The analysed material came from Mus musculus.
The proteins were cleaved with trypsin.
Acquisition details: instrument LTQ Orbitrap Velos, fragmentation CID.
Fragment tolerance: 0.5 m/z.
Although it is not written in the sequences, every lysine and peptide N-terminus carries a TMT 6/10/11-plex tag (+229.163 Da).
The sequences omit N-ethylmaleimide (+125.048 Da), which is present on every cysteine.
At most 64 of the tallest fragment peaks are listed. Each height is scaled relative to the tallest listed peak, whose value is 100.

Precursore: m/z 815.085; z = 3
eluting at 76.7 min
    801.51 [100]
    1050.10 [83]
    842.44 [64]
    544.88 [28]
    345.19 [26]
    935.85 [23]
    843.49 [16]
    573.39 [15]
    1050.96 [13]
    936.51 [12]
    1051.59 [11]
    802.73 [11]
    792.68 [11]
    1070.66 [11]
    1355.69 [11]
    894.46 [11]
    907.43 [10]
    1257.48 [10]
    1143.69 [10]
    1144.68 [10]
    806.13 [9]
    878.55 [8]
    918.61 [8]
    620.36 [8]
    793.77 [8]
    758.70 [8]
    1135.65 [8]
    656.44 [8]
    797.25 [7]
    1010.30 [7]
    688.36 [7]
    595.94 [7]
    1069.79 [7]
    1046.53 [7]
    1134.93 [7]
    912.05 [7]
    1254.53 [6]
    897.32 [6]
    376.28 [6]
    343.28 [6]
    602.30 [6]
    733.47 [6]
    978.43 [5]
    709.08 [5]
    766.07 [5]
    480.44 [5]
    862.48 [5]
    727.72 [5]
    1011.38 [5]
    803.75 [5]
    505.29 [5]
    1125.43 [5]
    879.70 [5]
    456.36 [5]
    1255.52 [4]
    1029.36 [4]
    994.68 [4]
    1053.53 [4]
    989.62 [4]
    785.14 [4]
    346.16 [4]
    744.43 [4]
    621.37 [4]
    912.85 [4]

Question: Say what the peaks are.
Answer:
y3: 345.19
y5: 573.39
y6: 688.36
y9++: 544.88
y10++: 602.30
y14++: 801.51
y16++: 894.46
y18++: 994.68
b1: 343.28
b2: 456.36
b4: 656.44
b6: 842.44
b7: 989.62
b8: 1046.53
b9: 1143.69
b11: 1355.69
b14++: 878.55
b15++: 935.85
b17++: 1050.10
b6 13C: 843.49

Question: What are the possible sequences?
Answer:
* LLAEADFGPPDERDDLDGLR (99%)

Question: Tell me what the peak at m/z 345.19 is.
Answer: m/z 345.19 is labelled y3, which refers to the last 3 residues (GLR), charge 1+.

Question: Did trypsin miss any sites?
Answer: No cut occurred after R13, so the count is 1.